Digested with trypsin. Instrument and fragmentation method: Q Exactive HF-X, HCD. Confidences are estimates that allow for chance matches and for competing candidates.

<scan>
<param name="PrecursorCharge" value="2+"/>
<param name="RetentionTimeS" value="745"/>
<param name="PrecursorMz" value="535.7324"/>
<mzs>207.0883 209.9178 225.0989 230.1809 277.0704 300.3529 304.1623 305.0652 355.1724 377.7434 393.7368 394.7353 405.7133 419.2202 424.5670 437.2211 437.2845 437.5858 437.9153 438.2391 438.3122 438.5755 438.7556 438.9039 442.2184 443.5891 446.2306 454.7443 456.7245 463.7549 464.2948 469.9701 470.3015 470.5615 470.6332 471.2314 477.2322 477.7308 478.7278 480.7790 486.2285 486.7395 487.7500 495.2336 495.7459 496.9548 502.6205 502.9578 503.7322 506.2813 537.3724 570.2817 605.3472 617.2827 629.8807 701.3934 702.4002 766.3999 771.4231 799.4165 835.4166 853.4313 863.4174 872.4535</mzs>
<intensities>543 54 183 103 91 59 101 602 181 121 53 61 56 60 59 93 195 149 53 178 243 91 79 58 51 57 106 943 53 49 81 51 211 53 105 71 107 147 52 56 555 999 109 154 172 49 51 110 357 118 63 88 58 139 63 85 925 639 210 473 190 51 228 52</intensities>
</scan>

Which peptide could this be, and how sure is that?
HS(+79.97)PVQM(+15.99)NR(+6.02) (confidence 0.99)

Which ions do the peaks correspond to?
442.2184 = y3; 570.2817 = y4; 766.3999 = y6; 305.0652 = b2; 506.2813 = y4-CH4SO; 605.3472 = y5-CH4SO; 702.4002 = y6-CH4SO; 835.4166 = y7-H3PO4; 207.0883 = b2-H3PO4; 277.0704 = a2; 486.7395 = parent-H3PO4(2+); 503.7322 = parent-CH4SO(2+)

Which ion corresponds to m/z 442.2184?
Peak at m/z 442.2184, assigned y3: the last 3 residues (MNR), charge 1+.

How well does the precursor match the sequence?
The calculated m/z is 535.7309, so the error is +2.9 ppm.